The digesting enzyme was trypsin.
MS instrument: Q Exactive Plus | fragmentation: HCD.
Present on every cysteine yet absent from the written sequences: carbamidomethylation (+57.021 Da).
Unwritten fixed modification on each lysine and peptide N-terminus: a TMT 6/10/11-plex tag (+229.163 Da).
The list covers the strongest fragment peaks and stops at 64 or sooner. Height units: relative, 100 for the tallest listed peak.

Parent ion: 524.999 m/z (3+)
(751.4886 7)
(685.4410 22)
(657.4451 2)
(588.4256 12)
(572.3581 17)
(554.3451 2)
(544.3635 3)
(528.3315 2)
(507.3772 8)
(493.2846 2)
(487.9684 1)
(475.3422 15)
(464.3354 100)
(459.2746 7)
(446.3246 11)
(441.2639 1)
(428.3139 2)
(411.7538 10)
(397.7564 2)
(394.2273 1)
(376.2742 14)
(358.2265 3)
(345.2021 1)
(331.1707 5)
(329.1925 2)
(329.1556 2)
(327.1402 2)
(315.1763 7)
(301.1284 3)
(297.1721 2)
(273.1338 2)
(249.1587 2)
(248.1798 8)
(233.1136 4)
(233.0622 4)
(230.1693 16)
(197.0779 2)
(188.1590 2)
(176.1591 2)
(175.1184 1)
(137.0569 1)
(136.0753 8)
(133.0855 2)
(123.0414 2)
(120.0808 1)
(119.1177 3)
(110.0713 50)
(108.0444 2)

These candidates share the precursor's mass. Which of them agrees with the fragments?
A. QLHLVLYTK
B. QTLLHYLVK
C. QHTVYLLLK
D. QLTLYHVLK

The peptide is QTLLHYLVK (B).

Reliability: firm
Fragment annotation: {"imm H": 110.0713, "imm Y": 136.0753, "whole tag": 230.1693, "internal HY-CO": 273.1338, "internal HY": 301.1284, "b1": 358.2265, "y1": 376.2742, "b5 2+": 411.7538, "b2-H2O": 441.2639, "b2": 459.2746, "y2": 475.3422, "b6 2+": 493.2846, "a3": 544.3635, "b3-H2O": 554.3451, "b3": 572.3581, "y3": 588.4256, "a4": 657.4451, "b4": 685.4410, "y4": 751.4886}